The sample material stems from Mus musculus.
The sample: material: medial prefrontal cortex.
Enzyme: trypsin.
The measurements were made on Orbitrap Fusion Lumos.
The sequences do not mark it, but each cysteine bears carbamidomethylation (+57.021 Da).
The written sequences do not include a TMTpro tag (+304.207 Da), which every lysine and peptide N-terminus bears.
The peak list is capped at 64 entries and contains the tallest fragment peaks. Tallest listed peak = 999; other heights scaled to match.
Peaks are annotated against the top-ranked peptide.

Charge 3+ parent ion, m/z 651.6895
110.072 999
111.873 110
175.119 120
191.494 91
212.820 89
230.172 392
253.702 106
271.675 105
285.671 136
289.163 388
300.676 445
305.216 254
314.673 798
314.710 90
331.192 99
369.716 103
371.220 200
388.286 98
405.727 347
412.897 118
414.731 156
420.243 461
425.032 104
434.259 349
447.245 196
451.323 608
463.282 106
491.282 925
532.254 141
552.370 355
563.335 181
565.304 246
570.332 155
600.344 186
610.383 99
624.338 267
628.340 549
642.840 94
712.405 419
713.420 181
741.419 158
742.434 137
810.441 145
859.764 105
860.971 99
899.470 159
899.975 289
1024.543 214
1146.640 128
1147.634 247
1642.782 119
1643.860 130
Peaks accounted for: 451.323 [y1 +K], 552.370 [y2 +T], 712.405 [y3 +C], 1024.543 [y6 +PSQ], 420.243 [b1 +D], 491.282 [b2 +A], 628.340 [b3 +H], 314.673 [b3(2+)], 741.419 [b4 +L], 371.220 [b4(2+)], 414.731 [b5(2+) +S], 810.441 [b5-H2O], 405.727 [b5-H2O(2+)], 463.282 [a2], 600.344 [a3], 110.072 [imm H], 305.216 [whole tag]
Interpretation: DAHLSTPSQCTK, 0.99
Modified residues: only the fixed ones; Calculated monoisotopic mass: 1952.0283 Da; Precursor mass error: +9.4 ppm; Matched intensity: 54%; Bonds covered: 9 of 11; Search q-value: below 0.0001; Organism: Mus musculus; Observed mass: 1952.047 Da; Order not shown by the fragments: P7-Q9